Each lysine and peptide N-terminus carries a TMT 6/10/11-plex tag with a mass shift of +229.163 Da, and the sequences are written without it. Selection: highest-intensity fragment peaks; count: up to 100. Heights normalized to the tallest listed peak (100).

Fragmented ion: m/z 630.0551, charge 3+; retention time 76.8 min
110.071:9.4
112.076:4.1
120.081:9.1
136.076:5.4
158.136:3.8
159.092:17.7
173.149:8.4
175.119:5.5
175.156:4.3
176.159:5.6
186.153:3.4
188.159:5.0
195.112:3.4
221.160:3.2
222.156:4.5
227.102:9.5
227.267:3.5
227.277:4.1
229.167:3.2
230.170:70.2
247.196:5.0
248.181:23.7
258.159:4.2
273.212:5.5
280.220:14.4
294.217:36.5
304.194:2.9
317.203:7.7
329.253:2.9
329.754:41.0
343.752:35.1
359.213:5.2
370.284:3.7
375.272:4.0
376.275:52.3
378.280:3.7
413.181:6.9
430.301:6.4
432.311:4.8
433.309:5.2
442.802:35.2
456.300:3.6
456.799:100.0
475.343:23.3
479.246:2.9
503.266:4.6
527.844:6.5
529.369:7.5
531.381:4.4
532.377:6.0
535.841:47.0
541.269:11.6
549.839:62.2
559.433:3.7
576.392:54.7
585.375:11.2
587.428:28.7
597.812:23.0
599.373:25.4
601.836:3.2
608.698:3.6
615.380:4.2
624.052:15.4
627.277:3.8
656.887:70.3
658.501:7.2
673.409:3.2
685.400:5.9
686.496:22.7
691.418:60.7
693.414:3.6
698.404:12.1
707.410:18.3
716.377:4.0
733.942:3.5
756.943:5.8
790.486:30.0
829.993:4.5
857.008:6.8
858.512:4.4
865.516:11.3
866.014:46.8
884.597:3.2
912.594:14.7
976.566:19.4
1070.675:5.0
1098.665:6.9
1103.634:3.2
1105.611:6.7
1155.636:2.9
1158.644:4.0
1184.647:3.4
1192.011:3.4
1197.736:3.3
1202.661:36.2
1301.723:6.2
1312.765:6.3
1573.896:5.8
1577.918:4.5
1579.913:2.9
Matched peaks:
159.092 → imm. W
227.102 → int(PE)
230.170 → intact tag
294.217 → b_1 2+
343.752 → b_2 2+
376.275 → y_1
413.181 → int(PEW)
456.799 → b_4 2+
475.343 → y_2
549.839 → b_5 2+
559.433 → a_1
576.392 → y_3
587.428 → b_1
599.373 → b_6 2+
601.836 → y_8 2+
624.052 → p-H2O 3+
627.277 → int(PEWVD)
656.887 → b_7 2+
658.501 → a_2
673.409 → y_4-H2O
686.496 → b_2
691.418 → y_4
698.404 → b_8-H2O 2+
707.410 → b_8 2+
756.943 → b_9 2+
790.486 → y_5
884.597 → a_4
912.594 → b_4
976.566 → y_6
1070.675 → a_5
1098.665 → b_5
1105.611 → y_7
1184.647 → y_8-H2O
1197.736 → b_6
1202.661 → y_8
1301.723 → y_9
1312.765 → b_7
ID: KVPEWVDTVK
How sure: confident, 99%
Not ruled out: none found
Elemental formula: C80[13C]12H149N16[15N]3O22
Mass error: -0.2 ppm
Explained intensity: 63%
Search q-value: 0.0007
Residues whose order the peaks leave open: none

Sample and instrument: Sample: Homo sapiens. Sample conditions: strain: SK-MEL-28; material: melanoma cells. Protease: trypsin. Spectra were acquired by HCD fragmentation; the instrument was Orbitrap Exploris 480.